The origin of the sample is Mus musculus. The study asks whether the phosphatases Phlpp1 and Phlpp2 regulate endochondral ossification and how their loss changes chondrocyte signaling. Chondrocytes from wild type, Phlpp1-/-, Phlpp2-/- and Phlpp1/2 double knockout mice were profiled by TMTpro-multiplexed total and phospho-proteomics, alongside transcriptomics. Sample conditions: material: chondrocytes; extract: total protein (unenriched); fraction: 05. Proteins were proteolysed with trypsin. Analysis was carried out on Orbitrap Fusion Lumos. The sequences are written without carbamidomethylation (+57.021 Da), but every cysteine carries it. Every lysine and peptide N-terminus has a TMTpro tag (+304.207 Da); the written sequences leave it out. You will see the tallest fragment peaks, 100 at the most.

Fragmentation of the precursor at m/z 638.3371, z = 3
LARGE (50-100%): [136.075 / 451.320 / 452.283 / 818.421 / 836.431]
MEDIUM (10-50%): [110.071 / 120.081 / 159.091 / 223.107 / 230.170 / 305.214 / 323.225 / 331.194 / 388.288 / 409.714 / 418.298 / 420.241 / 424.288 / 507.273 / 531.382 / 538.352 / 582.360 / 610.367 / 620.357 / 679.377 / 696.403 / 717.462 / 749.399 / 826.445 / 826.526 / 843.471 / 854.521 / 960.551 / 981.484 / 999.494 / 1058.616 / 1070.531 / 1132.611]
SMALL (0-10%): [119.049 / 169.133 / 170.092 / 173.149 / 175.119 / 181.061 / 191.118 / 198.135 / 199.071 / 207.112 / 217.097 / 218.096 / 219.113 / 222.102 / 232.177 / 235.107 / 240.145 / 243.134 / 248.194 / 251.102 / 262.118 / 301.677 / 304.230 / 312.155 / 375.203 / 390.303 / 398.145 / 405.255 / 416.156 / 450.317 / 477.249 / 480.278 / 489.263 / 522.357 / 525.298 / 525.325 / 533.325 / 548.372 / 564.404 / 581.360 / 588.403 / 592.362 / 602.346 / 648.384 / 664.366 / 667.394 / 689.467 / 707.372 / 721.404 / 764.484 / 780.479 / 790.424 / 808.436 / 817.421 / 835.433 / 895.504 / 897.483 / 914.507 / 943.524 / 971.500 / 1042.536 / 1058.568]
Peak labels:
- 120.081: Imm-F
- 136.075: Imm-Y
- 191.118: int. AF-CO
- 207.112: int. YA-CO
- 219.113: int. AF
- 223.107: int. SY-CO
- 235.107: int. YA
- 243.134: int. LE
- 251.102: int. SY
- 262.118: int. FN
- 305.214: whole tag
- 420.241: b1
- 451.320: y1
- 489.263: b2-H2O
- 507.273: b2
- 582.360: y2
- 592.362: a3
- 602.346: b3-H2O
- 620.357: b3
- 679.377: y3-NH3
- 696.403: y3
- 721.404: a4
- 749.399: b4
- 808.436: a5
- 818.421: b5-H2O
- 826.445: y4-NH3
- 836.431: b5
- 843.471: y4
- 897.483: y5-NH3
- 914.507: y5
- 971.500: a6
- 981.484: b6-H2O
- 999.494: b6
- 1042.536: a7
- 1070.531: b7
Interpretation: N(deam)SLESYAFNMK (prob. 99%)
Modifications: deamidation on N1
Molecular formula: C73[13C]14H135N15[15N]4O26S
Precursor error: -0.1 ppm
Share of listed intensity explained: 57%
Residues whose order the peaks leave open: none